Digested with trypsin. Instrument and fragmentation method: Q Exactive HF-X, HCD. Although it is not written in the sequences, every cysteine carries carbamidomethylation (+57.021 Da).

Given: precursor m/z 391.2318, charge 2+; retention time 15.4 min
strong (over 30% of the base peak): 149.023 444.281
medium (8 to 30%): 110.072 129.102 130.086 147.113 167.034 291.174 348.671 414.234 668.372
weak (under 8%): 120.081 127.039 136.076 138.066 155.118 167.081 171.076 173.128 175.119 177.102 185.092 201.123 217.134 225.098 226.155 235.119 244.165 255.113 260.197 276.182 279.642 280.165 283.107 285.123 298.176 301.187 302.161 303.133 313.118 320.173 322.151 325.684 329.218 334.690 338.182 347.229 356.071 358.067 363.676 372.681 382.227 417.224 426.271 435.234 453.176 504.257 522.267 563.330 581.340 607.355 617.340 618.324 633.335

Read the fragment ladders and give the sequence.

Precursor: m/z 391.2318; charge: 2+; neutral mass: 780.449 Da.

Stepping through the y ions from the C-terminus, beginning from water plus a proton (19.018):
y1 147.113: +128.095 = K
y2 260.197: +113.084 = L/I
y3 347.229: +87.032 = S
y4 444.281: +97.052 = P
y5 581.340: +137.059 = H
y6 668.372: +87.032 = S
Gap between the last y ion and the whole peptide (MH+): 113.08 = L/I

From a start of one proton (1.007), the b ions read from the N-terminal end:
b2 201.123: +200.116 = a gap consistent with L/I + S, or T + V
b3 338.182: +137.059 = H
b4 435.234: +97.052 = P
b5 522.267: +87.033 = S
Difference between MH+ less water and the last b ion: 241.18 = a gap consistent with K + L/I

Match: LSHPSIK, calculated mass 780.449 Da. The masses do not tell L from I, so that choice is not read from the ladders.

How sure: 0.99
Assigned peaks: 110.072 = H immonium; 129.102 = y1-H2O; 130.086 = y1-NH3; 147.113 = y1; 173.128 = a2; 201.123 = b2; 260.197 = y2; 280.165 = int. PSI-H2O; 291.174 = y5^2+; 298.176 = int. PSI; 320.173 = b3-H2O; 322.151 = int. SHP; 325.684 = y6-H2O^2+; 329.218 = y3-H2O; 334.690 = y6^2+; 338.182 = b3; 347.229 = y3; 382.227 = precursor-H2O^2+; 417.224 = b4-H2O; 426.271 = y4-H2O; 435.234 = b4; 444.281 = y4; 504.257 = b5-H2O; 522.267 = b5; 563.330 = y5-H2O; 581.340 = y5; 617.340 = b6-H2O; 668.372 = y6